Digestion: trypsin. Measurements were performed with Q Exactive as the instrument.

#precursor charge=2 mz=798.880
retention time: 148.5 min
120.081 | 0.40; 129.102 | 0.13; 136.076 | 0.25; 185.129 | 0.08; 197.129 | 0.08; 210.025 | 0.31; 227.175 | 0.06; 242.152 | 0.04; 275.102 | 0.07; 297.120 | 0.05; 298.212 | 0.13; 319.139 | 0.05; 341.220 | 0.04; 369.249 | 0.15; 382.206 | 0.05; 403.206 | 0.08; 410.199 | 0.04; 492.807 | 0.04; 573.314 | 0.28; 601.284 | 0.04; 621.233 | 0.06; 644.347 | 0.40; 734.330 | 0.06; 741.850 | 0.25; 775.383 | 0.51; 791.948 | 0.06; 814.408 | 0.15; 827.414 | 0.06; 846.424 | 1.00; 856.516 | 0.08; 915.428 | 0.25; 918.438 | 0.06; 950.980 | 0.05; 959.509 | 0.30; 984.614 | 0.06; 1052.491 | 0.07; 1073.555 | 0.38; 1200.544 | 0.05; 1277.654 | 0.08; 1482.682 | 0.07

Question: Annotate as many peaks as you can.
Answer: y4 at 403.206; y6 +GL at 573.314; y7 +A at 644.347; y8 +M at 775.383; y9 +A at 846.424; y10 +I at 959.509; y11 +N at 1073.555; y13 +GF at 1277.654; b6-NH3 at 621.233; internal IA at 185.129; internal AGL at 242.152; internal GFN at 319.139; immonium F at 120.081

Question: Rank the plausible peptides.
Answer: DGFGFNIAMAGLNGGR - secure

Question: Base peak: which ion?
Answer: m/z 846.424: y9, the last 9 residues (AMAGLNGGR), charge 1+.